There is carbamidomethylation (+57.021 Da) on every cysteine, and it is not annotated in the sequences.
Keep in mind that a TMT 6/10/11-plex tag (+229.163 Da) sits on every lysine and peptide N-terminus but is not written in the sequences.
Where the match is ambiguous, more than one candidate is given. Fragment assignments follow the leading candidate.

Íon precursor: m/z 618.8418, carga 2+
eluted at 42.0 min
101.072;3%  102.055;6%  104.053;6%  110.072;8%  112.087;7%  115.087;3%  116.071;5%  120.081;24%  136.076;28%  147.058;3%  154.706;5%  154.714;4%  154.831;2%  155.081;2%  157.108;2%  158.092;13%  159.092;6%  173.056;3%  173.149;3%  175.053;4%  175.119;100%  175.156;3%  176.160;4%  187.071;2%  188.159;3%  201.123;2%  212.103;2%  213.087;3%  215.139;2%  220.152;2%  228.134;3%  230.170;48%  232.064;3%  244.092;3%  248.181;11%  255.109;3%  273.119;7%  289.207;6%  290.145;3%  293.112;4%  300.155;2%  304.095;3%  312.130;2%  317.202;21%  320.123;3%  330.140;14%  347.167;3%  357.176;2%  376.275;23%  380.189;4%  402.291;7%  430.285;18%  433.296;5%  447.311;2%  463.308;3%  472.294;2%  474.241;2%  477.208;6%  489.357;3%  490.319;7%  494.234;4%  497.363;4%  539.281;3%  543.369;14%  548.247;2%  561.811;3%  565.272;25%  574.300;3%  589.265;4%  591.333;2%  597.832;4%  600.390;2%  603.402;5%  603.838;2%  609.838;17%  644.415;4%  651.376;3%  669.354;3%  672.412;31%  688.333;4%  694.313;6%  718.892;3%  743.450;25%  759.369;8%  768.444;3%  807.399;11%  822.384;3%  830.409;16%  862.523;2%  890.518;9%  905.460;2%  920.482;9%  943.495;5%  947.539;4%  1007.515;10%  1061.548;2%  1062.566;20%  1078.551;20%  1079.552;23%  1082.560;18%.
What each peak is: 175.119 is y1 +R, 290.145 is y2 +D, 347.167 is y3 +G, 494.234 is y4 +F, 565.272 is y5 +A, 694.313 is y6 +E, 807.399 is y7 +L, 920.482 is y8 +I, 317.202 is b1 +S, 430.285 is b2 +I, 543.369 is b3 +L, 672.412 is b4 +E, 743.450 is b5 +A, 890.518 is b6 +F, 947.539 is b7 +G, 1062.566 is b8 +D, 157.108 is y1-H2O, 158.092 is y1-NH3, 273.119 is y2-NH3, 330.140 is y3-NH3, 477.208 is y4-NH3, 548.247 is y5-NH3, 289.207 is a1, 402.291 is a2, 644.415 is a4, 862.523 is a6, 609.838 is p-H2O²⁺, 173.056 is int(GD), 320.123 is int(FGD), 102.055 is immonium E, 112.087 is immonium R-NH3, 120.081 is immonium F, 230.170 is intact tag
Best hit: SILEAFGDR (confidence 99%)
PTMs: only the fixed ones
Calculated mass: 1235.6713 Da
Explained intensity: 58%
Backbone bonds with an ion: 8 of 8
Precursor neutral mass: 1235.669 Da
Residues the ladder does not order: none

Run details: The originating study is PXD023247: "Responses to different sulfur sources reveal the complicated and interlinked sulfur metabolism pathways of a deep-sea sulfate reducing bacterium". Species sampled: Oceanidesulfovibrio marinus. The sample: run type: fraction series; strain: CS1; material: cells. Proteolytic enzyme: trypsin. Instrument: Q Exactive Plus (fragmentation by HCD).